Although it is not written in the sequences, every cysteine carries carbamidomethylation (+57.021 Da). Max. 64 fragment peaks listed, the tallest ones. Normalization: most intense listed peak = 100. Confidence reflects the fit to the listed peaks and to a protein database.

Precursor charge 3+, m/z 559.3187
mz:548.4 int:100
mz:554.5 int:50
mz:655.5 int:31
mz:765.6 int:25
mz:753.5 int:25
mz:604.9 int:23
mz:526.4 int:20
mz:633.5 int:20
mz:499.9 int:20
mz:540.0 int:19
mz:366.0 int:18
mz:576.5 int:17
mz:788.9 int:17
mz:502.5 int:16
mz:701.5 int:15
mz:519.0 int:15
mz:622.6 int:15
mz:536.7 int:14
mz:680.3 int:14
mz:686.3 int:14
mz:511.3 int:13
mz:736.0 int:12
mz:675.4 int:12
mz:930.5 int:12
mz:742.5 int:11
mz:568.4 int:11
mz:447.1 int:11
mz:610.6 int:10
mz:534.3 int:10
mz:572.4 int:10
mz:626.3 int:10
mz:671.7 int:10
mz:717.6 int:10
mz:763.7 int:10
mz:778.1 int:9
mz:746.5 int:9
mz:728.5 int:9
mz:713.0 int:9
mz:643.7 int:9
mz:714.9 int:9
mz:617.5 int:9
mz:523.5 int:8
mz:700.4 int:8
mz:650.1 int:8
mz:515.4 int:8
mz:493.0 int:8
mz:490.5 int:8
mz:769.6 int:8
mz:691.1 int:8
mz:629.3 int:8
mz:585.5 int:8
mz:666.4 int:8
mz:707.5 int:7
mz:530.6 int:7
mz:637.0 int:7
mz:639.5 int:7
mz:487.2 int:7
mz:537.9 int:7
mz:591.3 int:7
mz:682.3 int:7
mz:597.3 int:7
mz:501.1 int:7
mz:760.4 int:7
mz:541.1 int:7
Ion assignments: y5 576.5, y6 +V 675.4, y7 +A 746.5, y10 2+ +TEM 554.5, y12 2+ +KK 682.3, y14 2+ +AA 753.5, y15 2+ +A 788.9, b9 930.5, b15 2+ 765.6
What it could be:
- VAAAKKTEMAVSTQIK - 99%
Modified residues: none | Molecular formula: C72H130N20O23S | Monoisotopic mass: 1674.9338 Da | Precursor error: +0.3 ppm | Species: Pogona vitticeps | Measured neutral mass: 1674.934 Da | Stretches of unproven order: T7-M9, S12-I15

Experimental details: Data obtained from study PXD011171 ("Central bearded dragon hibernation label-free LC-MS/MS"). The sample is from Pogona vitticeps. The enzyme used for digestion was trypsin. Note that the instrument was Orbitrap Fusion Lumos. Fragment masses are of low resolution, good to about 0.5 m/z.